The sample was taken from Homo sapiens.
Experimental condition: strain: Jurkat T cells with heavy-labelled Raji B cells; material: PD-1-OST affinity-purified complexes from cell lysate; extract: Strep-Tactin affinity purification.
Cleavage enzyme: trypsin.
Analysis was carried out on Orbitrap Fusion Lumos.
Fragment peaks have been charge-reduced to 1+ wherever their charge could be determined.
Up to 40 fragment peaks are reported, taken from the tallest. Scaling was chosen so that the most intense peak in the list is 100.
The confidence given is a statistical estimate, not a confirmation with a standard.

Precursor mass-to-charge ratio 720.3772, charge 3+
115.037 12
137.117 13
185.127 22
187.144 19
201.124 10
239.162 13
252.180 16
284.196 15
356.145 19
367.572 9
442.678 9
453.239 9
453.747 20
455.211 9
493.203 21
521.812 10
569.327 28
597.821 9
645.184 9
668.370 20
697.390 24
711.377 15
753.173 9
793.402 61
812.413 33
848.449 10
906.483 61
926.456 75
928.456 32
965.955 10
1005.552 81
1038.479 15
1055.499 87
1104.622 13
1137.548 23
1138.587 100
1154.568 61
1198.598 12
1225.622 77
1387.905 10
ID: MAK(+8)PEEVLVVENDQGEVVR(+10) (99%)
PTMs: a heavy SILAC label on K3 and a heavy SILAC label on R19 | Molecular formula: C79[13C]12H153N19[15N]6O32S | Error: +1.8 ppm | Bonds covered: 10 of 18 | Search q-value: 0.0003 | Protein: Exportin-1 (XPO1, O14980) | Observed mass: 2158.110 Da
Peak labels: 185.127 y1; 284.196 y2; 569.327 y5; 697.390 y6; 812.413 y7; 926.456 y8; 1055.499 y9; 1154.568 y10; 793.402 b7; 906.483 b8; 453.747 b8^2+; 1005.552 b9; 1104.622 b10; 1038.479 y9-17; 1137.548 y10-17; 356.145 internal PEE; 455.211 internal PEEV